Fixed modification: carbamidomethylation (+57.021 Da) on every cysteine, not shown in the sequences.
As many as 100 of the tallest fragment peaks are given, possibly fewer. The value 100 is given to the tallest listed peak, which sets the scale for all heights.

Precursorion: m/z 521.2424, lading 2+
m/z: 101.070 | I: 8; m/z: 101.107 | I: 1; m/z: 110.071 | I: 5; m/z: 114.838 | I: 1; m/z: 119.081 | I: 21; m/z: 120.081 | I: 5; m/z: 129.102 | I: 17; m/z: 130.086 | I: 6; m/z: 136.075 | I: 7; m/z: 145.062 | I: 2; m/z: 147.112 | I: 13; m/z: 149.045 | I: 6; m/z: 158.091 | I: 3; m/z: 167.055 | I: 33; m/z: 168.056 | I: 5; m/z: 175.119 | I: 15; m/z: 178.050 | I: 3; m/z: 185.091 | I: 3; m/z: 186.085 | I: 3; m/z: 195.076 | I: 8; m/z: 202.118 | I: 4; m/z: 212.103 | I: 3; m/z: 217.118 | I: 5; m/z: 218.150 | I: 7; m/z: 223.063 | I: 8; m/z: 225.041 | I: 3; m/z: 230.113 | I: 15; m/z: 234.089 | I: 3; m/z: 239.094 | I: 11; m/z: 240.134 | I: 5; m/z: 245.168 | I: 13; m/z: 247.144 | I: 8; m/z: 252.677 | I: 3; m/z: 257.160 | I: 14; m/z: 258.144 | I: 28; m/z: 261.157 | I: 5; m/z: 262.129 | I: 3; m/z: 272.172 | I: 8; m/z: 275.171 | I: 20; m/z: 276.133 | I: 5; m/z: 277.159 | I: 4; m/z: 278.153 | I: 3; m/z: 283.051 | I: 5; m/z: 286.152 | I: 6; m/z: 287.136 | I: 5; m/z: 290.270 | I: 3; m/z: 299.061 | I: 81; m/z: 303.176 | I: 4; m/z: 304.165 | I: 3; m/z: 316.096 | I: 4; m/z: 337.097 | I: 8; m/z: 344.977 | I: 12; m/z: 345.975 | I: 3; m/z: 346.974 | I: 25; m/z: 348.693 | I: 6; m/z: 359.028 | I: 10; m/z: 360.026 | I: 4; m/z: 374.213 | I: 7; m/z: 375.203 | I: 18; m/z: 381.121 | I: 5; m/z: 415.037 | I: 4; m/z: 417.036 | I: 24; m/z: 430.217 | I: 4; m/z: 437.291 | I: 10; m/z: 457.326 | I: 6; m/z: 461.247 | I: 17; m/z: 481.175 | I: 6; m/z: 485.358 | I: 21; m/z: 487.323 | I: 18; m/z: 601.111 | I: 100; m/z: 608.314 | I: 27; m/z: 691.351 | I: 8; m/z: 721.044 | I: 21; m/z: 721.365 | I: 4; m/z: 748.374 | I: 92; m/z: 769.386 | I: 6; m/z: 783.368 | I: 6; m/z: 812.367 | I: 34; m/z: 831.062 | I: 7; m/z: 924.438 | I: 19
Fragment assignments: 101.070 Q immonium | 120.081 F immonium | 158.091 y1-NH3 | 175.119 y1 | 202.118 a2 | 212.103 b2-H2O | 230.113 b2 | 286.152 y2-NH3 | 287.136 b3 | 303.176 y2 | 374.213 y3 | 461.247 y4 | 608.314 y5 | 691.351 y6-CH4SO | 748.374 y7-CH4SO | 812.367 y7
Match: TQGM[+15.9949]FSAQR (prob. 0.90)
Modified residues: oxidation on M4
Calculated monoisotopic mass: 1040.4709 Da
Share of listed intensity explained: 25%
Bonds covered: 7 of 8
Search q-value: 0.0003
Precursor neutral mass: 1040.470 Da

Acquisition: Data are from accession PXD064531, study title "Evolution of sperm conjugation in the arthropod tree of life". Proteins were cut into peptides with trypsin. The peptides were measured on Orbitrap Fusion Lumos.